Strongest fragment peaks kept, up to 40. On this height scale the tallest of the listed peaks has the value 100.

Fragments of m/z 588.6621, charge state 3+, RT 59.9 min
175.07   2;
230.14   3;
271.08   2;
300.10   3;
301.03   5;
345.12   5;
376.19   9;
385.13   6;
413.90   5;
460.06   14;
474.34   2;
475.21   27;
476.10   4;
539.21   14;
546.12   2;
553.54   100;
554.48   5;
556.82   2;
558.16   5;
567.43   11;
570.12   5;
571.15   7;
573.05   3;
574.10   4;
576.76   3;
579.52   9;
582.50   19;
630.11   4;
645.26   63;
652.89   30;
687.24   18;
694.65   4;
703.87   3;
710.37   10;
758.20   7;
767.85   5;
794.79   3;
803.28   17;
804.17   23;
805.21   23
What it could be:
  (+229.16)-DDGLQYRPDVK(+229.16) (very high)
PTMs: a TMT 6/10/11-plex tag on the N-terminus and a TMT 6/10/11-plex tag on K11 | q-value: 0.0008 | Residues whose order the peaks leave open: G3-L4, Y6-R7, P8-D9
Annotated peaks: 345.12 [b1], 376.19 [y1], 460.06 [b2], 475.21 [y2], 476.10 [y2 13C], 539.21 [b7²⁺], 582.50 [prec-H2O³⁺], 630.11 [b4], 645.26 [b9²⁺], 652.89 [y9²⁺], 687.24 [y4], 694.65 [b10²⁺], 710.37 [y10²⁺], 758.20 [b5]

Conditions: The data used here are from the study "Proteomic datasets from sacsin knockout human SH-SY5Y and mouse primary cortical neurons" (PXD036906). Material from Mus musculus was analysed. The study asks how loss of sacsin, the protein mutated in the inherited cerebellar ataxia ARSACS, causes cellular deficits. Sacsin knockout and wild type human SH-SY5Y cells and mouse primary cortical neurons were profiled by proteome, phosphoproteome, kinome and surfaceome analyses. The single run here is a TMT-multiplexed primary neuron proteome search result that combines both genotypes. The digest was prepared with trypsin. Fragmentation was carried out by CID. MS2 resolution: low (0.5 m/z tolerance).